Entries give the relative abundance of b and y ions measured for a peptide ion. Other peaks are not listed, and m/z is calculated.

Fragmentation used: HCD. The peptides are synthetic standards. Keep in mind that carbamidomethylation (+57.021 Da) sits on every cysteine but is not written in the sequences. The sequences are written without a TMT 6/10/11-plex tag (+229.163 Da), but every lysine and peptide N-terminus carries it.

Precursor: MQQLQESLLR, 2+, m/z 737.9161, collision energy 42
617.3278,100 <b3>
175.1190,98 <y1>
489.2693,52 <b2>
730.4119,52 <b4>
361.2107,48 <b1>
488.3191,46 <y4>
858.4705,39 <b5>
987.5131,26 <b6>
1074.5452,21 <b7>
1114.6215,17 <y9>
288.2030,12 <y2>
745.4203,11 <y6>
986.5629,11 <y8>
401.2871,9 <y3>
1187.6292,2 <b8>

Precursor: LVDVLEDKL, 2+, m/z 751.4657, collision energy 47
557.3496,100 <b3>
343.2543,59 <b1>
489.3598,33 <y2>
442.3227,17 <b2>
656.4180,17 <b4>
604.3867,7 <y3>
733.4293,7 <y4>
769.5021,7 <b5>
846.5134,4 <y5>
1013.5717,4 <b7>
898.5447,3 <b6>
945.5818,2 <y6>
132.1019,1 <y1>
473.2946,1 <y6^2>
1060.6088,1 <y7>
1159.6771,1 <y8>

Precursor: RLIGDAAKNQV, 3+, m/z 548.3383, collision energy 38
392.7476,100 <b5^2>
859.5199,15 <y6>
642.4136,14 <b8^2>
699.4351,14 <b9^2>
784.4879,10 <b5>
428.2661,9 <b6^2>
717.4457,7 <y4>
463.7847,6 <b7^2>
193.6393,5 <b1^2>
788.4828,4 <y5>
386.2713,3 <b1>
629.3718,3 <y10^2>
118.0863,2 <y1>
246.1448,2 <y2>
250.1813,2 <b2^2>
306.7234,2 <b3^2>
335.2341,2 <b4^2>
360.1878,2 <y3>
763.4644,2 <b10^2>
855.5250,2 <b6>
926.5621,2 <b7>

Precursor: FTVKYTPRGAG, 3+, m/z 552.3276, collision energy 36
599.8654,100 <b6^2>
549.3416,52 <b5^2>
467.8099,47 <b4^2>
639.8720,41 <y10^2>
377.2386,21 <b1>
457.2518,19 <y5>
478.2863,17 <b2>
589.3481,17 <y9^2>
721.3628,13 <y7>
539.8140,12 <y8^2>
648.3918,11 <b7^2>
558.2994,10 <y6>
577.3547,10 <b3>
147.0764,8 <y2>
204.0979,4 <y3>

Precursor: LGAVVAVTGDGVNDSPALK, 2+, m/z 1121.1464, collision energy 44
471.3128,100 <b3>
570.3813,75 <b4>
669.4497,47 <b5>
400.2757,46 <b2>
740.4868,38 <b6>
376.2757,35 <y1>
657.4497,27 <y4>
343.2543,23 <b1>
744.4817,20 <y5>
489.3598,18 <y2>
839.5552,11 <b7>
560.3969,4 <y3>
1129.6415,4 <y9>
859.5087,3 <y6>
973.5516,3 <y7>
940.6029,2 <b8>
1169.6727,2 <b11>

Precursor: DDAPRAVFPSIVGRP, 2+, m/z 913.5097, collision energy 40
683.9013,100 <y13^2>
460.2241,79 <b2>
741.4148,39 <y14^2>
643.3406,27 <b10^2>
725.4304,26 <y7>
531.2612,25 <b3>
345.1971,23 <b1>
1042.6044,22 <y10>
116.0706,20 <y1>
699.8826,18 <b11^2>
872.4988,18 <y8>
648.3828,14 <y12^2>
855.9781,13 <b14^2>
971.5673,13 <y9>
599.8564,12 <y11^2>
749.4168,11 <b12^2>
777.9275,8 <b13^2>
329.1932,7 <y3>
272.1717,6 <y2>
477.7639,6 <b7^2>
1285.6738,6 <b10>
551.2982,5 <b8^2>
541.3456,4 <y5>
784.4151,4 <b5>

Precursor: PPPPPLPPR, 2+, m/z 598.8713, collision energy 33
870.5196,100 <y8>
828.5181,59 <b6>
773.4669,31 <y7>
369.2245,22 <y3>
175.1190,20 <y1>
327.2230,15 <b1>
676.4141,10 <y6>
424.2757,7 <b2>
579.3613,6 <y5>
387.2371,5 <y7^2>
435.7634,5 <y8^2>
272.1717,3 <y2>
338.7107,2 <y6^2>
521.3285,2 <b3>

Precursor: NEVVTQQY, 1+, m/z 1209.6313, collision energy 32
572.3242,100 <b3>
671.3926,77 <b4>
473.2557,71 <b2>
772.4402,34 <b5>
900.4988,27 <b6>
1028.5574,16 <b7>
344.2131,11 <b1>
310.1397,2 <y2>

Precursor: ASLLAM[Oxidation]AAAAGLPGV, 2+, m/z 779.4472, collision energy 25
272.1605,100 <y3>
1286.7340,45 <b12>
1173.6499,14 <b11>
1116.6284,9 <b10>
974.5542,5 <b8>
1045.5913,5 <b9>
685.4446,3 <b5>
832.4800,3 <b6>
903.5171,3 <b7>
385.2445,2 <y4>
614.4075,2 <b4>
513.3031,1 <y6>

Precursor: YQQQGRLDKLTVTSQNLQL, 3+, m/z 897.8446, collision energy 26
609.8251,100 <b8^2>
1160.1447,80 <b16^2>
1216.6868,80 <b17^2>
260.1605,40 <y2>
1103.1233,40 <b15^2>
895.5199,20 <b11^2>
945.0541,20 <b12^2>